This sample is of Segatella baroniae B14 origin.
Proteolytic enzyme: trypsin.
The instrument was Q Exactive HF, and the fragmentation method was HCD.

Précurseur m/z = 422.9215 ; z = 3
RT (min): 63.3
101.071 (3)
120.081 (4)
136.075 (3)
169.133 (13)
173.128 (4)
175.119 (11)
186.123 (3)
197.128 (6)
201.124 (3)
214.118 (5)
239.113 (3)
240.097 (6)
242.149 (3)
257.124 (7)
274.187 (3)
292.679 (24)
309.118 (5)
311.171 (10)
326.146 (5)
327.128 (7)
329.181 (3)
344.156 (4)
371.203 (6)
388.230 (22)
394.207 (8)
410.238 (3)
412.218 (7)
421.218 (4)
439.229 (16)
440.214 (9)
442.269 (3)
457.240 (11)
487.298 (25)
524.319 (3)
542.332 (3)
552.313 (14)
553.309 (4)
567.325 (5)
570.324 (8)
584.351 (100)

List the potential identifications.
- QQSILIPVNVR - almost certain, 99%

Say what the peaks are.
* 101.071 = a1
* 169.133 = internal PV-28
* 173.128 = internal SI-28
* 175.119 = y1
* 186.123 = internal VN-28
* 197.128 = internal PV
* 201.124 = internal SI
* 214.118 = internal VN
* 239.113 = b2-18
* 240.097 = b2-17
* 257.124 = b2
* 274.187 = y2
* 292.679 = y5^2
* 311.171 = internal PVN
* 326.146 = b3-18
* 327.128 = b3-17
* 329.181 = internal QSI
* 344.156 = b3
* 371.203 = y3-17
* 388.230 = y3
* 410.238 = internal PVNV
* 439.229 = b4-18
* 440.214 = b4-17
* 442.269 = internal QSIL
* 457.240 = b4
* 487.298 = y4
* 542.332 = a5
* 552.313 = b5-18
* 567.325 = y5-17
* 570.324 = b5
* 584.351 = y5

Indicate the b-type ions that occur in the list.
b2, b3, b4 and b5.